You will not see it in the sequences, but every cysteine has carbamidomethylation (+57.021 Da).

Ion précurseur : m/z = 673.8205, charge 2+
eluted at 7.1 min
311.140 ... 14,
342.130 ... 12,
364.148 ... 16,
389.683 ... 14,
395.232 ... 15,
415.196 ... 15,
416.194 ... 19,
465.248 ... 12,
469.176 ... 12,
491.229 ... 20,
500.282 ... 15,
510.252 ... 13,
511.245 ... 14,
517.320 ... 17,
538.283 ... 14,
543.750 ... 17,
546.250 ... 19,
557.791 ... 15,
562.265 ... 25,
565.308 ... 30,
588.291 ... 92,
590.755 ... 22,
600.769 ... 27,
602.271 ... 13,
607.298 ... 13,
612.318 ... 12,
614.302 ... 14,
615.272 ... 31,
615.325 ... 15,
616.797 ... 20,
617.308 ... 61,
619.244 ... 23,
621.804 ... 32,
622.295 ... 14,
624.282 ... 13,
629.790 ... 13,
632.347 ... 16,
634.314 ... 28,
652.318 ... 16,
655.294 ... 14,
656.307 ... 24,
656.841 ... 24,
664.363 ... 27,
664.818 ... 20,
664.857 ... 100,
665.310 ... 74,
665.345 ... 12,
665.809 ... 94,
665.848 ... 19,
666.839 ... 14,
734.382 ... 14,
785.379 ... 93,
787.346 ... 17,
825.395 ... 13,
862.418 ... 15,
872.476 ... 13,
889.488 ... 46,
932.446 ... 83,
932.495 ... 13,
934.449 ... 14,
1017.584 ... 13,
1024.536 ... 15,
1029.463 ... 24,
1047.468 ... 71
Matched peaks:
- y5, 615.272
- y7, 785.379
- y8, 932.446
- y9, 1047.468
- y10 2+, 588.291
- y11 2+, 616.797
- b4, 415.196
- b5, 562.265
- b11 2+, 600.769
- y9-H2O, 1029.463
- b9-NH3 2+, 491.229
- precursor-H2O 2+, 664.818
- precursor-NH3 2+, 665.310
- precursor-NH3 2+ isotope, 665.809
Best hit: NGKDFIGEHSDK - 99%
PTMs: none
Formula: C57H87N17O21
Neutral mass: 1345.626 Da
Order not shown by the fragments: I6-G7, E8-D11

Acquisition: Material from Adineta vaga was analysed. Experimental condition: material: whole animal soluble protein extract. For digestion, trypsin was used. Instrument for these spectra: timsTOF Pro.